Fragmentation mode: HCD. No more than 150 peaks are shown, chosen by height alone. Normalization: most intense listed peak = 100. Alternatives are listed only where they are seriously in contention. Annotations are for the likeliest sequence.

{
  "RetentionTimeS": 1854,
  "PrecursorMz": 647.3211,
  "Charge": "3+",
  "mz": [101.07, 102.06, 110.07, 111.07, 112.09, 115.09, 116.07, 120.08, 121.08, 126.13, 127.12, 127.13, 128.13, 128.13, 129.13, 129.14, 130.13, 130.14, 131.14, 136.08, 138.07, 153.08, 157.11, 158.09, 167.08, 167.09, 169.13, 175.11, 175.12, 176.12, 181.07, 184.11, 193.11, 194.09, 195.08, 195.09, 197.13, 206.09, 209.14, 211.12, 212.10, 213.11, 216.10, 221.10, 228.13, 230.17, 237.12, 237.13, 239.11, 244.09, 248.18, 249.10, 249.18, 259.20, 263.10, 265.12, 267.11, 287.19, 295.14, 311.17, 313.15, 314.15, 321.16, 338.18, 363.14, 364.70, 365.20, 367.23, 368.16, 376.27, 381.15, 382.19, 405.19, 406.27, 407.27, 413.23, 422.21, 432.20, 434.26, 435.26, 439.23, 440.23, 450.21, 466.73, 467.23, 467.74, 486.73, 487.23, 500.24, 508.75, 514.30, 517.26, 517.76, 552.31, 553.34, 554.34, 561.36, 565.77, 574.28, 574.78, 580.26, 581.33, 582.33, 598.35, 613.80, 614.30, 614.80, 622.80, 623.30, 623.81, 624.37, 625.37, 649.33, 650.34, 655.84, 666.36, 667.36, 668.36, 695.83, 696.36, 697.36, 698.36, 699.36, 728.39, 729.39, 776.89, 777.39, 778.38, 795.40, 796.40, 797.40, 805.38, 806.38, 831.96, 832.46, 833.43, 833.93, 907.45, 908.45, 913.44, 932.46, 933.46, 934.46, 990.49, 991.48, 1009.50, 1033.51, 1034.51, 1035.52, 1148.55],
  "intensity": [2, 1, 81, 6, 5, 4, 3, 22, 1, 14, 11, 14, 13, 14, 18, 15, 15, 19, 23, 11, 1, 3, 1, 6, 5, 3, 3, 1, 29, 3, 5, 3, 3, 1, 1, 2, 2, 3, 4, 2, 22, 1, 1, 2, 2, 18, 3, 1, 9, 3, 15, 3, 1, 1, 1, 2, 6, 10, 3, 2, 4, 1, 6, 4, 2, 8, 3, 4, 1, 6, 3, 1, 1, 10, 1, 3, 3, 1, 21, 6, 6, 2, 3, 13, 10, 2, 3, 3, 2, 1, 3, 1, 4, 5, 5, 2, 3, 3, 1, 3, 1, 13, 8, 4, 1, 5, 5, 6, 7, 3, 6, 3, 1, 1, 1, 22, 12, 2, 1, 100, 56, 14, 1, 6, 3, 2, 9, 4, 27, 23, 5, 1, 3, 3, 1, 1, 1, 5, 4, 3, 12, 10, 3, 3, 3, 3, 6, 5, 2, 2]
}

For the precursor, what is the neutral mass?
With 1.00728 as the proton mass, (m/z − 1.00728) × 3 = 1938.941 Da.

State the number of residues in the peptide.
16 residues in total.

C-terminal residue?
R, that is, arginine.

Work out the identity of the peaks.
  175.12 y1
  338.18 y2
  439.23 y3
  552.31 y4
  666.36 y5
  795.40 y6
  932.46 y7
  466.73 y7^2+
  1033.51 y8
  517.26 y8^2+
  574.28 y9^2+
  622.80 y10^2+
  157.11 y1-18
  158.09 y1-17
  321.16 y2-17
  422.21 y3-17
  649.33 y5-17
  777.39 y6-18
  565.77 y9-17^2+
  613.80 y10-18^2+
  295.14 internal-PNT-18
  313.15 internal-PNT
  363.14 internal-HEN-18
  368.16 internal-THE
  381.15 internal-HEN
  450.21 internal-PNTH
  102.06 Imm-E
  110.07 Imm-H
  112.09 Imm-R-17
  120.08 Imm-F
  136.08 Imm-Y
  111.07 Imm-H isotope
  121.08 Imm-F isotope
  176.12 y1 isotope
  314.15 internal-PNT isotope
  440.23 y3 isotope
  467.23 y7^2+ isotope
  467.74 y7^2+ 2nd isotope
  623.30 y10^2+ isotope
  623.81 y10^2+ 2nd isotope
  667.36 y5 isotope
  668.36 y5 2nd isotope
  796.40 y6 isotope
  797.40 y6 2nd isotope
  933.46 y7 isotope
  1034.51 y8 isotope

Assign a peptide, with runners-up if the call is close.
TKGFFDPNTHENLTYR, 90%

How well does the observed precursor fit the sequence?
The calculated value is m/z 647.3148, and the resulting error is +9.8 ppm.

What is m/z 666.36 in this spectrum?
m/z 666.36: y5, the last 5 residues (NLTYR), charge 1+.

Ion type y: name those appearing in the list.
y1, y2, y3, y4, y5, y6, y7, y8, y9 and y10.

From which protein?
Plectin (PLEC, Q15149), residues 3646 to 3661.